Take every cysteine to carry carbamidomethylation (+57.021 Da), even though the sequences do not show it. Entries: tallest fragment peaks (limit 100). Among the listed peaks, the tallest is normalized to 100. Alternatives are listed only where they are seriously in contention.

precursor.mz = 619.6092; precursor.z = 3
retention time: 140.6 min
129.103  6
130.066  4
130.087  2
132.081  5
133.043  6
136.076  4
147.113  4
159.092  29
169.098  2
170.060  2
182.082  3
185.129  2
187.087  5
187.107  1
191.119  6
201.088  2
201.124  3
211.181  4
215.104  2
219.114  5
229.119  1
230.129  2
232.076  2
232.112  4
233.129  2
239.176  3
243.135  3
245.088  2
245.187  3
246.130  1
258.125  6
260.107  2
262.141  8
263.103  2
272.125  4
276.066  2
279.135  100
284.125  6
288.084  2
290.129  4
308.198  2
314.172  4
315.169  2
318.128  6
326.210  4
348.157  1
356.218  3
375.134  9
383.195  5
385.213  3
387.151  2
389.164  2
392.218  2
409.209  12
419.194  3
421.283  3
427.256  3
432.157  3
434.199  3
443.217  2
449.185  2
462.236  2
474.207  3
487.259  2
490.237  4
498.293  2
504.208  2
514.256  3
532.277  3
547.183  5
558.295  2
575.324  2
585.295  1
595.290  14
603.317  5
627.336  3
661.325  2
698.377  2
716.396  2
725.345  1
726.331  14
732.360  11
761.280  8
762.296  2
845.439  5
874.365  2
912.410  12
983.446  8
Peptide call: VDCVGDDIAWMWFDK
Confidence: near certain
Elemental formula: C84H117N19O25S2
Calculated monoisotopic mass: 1855.7909 Da
Intensity explained: 35%
Backbone bonds with an ion: 11 of 14
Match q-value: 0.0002
Protein match: phosphoenolpyruvate carboxykinase (GTP) (NEMVEDRAFT_v1g103590, A7S418)
Precursor neutral mass: 1855.806 Da
Stretches of unproven order: V1-D2, G5-D7
Fragment matches: 129.103 y(1)-H2O | 130.087 y(1)-NH3 | 133.043 C(cam) immonium | 147.113 y(1) | 159.092 W immonium | 187.107 a(2) | 215.104 b(2) | 262.141 y(2) | 272.125 internal VGD | 288.084 internal GDD | 375.134 b(3) | 387.151 internal VGDD | 389.164 internal AWM | 409.209 y(3) | 432.157 internal DCVG | 449.185 internal WFD | 474.207 b(4) | 504.208 internal WMW | 595.290 y(4) | 726.331 y(5) | 761.280 b(7) | 874.365 b(8) | 912.410 y(6) | 983.446 y(7)

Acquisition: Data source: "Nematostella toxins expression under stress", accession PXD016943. Taxonomy: Nematostella vectensis. Recorded for this sample: material: whole polyps (3 females pooled); strain: North Carolina population; treatment: control (20 °C, normal conditions). The digestion used trypsin. The instrument in this experiment was Q Exactive; ions were fragmented by HCD.